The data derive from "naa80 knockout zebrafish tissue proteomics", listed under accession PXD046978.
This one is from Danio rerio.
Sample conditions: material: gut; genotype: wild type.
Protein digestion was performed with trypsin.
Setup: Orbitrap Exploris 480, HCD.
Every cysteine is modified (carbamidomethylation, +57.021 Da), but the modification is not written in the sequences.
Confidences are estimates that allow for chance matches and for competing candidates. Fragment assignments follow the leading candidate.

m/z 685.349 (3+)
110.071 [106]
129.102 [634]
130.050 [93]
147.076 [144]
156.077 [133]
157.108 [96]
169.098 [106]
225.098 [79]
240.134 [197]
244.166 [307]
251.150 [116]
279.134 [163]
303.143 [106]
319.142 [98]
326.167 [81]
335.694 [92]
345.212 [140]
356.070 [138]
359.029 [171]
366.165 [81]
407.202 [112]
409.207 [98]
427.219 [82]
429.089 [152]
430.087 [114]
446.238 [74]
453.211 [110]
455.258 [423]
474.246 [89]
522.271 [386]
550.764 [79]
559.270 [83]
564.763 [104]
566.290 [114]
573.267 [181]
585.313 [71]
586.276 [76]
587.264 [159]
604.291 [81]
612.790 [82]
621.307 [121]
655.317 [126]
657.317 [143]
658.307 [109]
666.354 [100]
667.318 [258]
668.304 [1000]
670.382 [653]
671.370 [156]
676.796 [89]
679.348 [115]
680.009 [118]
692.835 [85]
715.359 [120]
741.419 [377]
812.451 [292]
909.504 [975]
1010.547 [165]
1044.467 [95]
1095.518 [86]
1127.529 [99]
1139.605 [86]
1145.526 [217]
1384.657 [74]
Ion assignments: 129.102 y1-H2O | 169.098 PA internal | 240.134 b2-H2O | 244.166 y2 | 335.694 y6²⁺ | 345.212 y3 | 427.219 PVET internal | 455.258 y9²⁺ | 474.246 y4 | 559.270 a5 | 564.763 b10-NH3²⁺ | 573.267 b10²⁺ | 587.264 b5 | 612.790 b11-H2O²⁺ | 657.317 b12²⁺ | 670.382 y6 | 679.348 prec-H2O³⁺ | 692.835 b13²⁺ | 715.359 b6 | 741.419 y7 | 812.451 y8 | 909.504 y9 | 1010.547 y10 | 1044.467 b9 | 1127.529 b10-H2O | 1139.605 y11 | 1145.526 b10 | 1384.657 b13
Likeliest peptide: KEEEAKAEETPAAPVETPK 0.99
Molecular formula: C88H144N22O34 | Calculated mass: 2053.0215 Da | Intensity explained: 54% | Bond coverage: 11 of 18 | Protein match: MARCKS-related protein 1-B (marcksl1b, Q6NWH2) | Order not fixed by the main ion series: K1-A5, A7-E8, P14-V15, P18-K19